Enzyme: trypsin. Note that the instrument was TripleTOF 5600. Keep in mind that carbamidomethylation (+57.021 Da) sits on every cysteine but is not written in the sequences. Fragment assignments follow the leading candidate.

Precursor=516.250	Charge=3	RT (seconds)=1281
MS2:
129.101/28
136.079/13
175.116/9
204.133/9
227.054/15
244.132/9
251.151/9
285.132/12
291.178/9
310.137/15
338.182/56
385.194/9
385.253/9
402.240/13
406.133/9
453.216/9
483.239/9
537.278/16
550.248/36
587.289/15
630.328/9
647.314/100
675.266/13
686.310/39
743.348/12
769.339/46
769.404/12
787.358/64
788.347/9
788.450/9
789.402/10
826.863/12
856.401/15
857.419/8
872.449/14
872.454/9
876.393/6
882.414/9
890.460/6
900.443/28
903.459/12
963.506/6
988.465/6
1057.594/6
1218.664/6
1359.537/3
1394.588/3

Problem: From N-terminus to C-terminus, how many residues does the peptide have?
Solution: It contains 13 residues.

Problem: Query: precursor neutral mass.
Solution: A neutral mass of 1545.728 Da follows from (m/z − 1.00728) × 3.

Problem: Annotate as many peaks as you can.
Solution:
- a2, 129.101
- y1, 175.116
- internal-PPD, 310.137
- y2, 338.182
- y5, 647.314
- b6, 686.310
- b7-H2O, 769.339
- b7, 787.358
- a8, 872.449
- b8, 900.443

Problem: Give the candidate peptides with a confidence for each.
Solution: VGEREDTLPPDYR
Posterior probability: 90%

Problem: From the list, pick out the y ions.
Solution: y1, y2 and y5.